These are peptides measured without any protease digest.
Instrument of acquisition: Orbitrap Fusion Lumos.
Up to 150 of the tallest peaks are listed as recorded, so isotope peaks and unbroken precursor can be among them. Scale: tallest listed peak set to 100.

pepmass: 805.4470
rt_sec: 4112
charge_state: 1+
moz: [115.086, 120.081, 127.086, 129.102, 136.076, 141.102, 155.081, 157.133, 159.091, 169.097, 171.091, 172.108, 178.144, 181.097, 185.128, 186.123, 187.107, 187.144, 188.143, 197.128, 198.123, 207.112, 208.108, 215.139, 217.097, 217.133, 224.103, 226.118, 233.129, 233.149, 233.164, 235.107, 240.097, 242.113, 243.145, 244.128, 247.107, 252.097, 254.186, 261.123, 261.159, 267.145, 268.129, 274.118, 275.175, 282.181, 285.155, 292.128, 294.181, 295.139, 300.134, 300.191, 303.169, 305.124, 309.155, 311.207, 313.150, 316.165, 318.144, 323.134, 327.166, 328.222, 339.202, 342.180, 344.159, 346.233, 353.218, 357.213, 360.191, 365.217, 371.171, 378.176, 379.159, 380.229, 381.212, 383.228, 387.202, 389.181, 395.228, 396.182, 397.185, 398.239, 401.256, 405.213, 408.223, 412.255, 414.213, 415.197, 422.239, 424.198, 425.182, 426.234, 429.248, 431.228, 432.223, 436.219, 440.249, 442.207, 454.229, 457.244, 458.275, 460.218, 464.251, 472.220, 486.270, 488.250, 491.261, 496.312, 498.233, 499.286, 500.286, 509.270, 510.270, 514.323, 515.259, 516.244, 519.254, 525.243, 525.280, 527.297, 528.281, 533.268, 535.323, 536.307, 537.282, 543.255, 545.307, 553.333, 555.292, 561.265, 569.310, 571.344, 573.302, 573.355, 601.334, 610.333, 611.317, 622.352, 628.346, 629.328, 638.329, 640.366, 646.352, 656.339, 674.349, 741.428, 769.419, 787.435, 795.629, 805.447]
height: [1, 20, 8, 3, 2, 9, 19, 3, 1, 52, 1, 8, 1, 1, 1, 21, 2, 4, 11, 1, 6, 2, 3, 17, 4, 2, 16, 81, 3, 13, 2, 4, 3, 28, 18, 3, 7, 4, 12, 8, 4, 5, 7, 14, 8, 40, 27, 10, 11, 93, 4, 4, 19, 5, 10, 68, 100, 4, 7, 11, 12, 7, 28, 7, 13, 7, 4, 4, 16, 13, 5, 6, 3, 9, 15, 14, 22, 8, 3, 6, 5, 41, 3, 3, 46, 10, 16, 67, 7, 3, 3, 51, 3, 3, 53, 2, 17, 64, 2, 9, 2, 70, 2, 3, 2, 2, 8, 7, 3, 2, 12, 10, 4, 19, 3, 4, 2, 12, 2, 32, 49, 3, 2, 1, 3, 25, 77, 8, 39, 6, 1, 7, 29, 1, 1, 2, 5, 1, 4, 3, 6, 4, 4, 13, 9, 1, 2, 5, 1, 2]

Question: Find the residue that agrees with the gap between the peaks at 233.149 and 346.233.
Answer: The residue mass of leucine or isoleucine (L/I) is 113.084, which matches the gap of 113.084.

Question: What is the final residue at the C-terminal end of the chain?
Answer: Leucine or isoleucine, written L/I.

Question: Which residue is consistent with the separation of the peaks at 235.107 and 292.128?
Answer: The residue mass of glycine (G) is 57.021, which matches the gap of 57.021.

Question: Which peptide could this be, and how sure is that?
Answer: FSGPAITL
ID confidence: almost certain
Next best: nothing close

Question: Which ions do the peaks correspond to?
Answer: 120.081 -> F immonium, 207.112 -> a2, 215.139 -> y2-H2O, 233.149 -> y2, 235.107 -> b2, 292.128 -> b3, 328.222 -> y3-H2O, 346.233 -> y3, 371.171 -> b4-H2O, 389.181 -> b4, 432.223 -> a5, 442.207 -> b5-H2O, 460.218 -> b5, 496.312 -> y5-H2O, 514.323 -> y5, 545.307 -> a6, 553.333 -> y6-H2O, 555.292 -> b6-H2O, 571.344 -> y6, 573.302 -> b6, 640.366 -> y7-H2O, 646.352 -> a7, 656.339 -> b7-H2O, 674.349 -> b7, 787.435 -> parent-H2O, 805.447 -> parent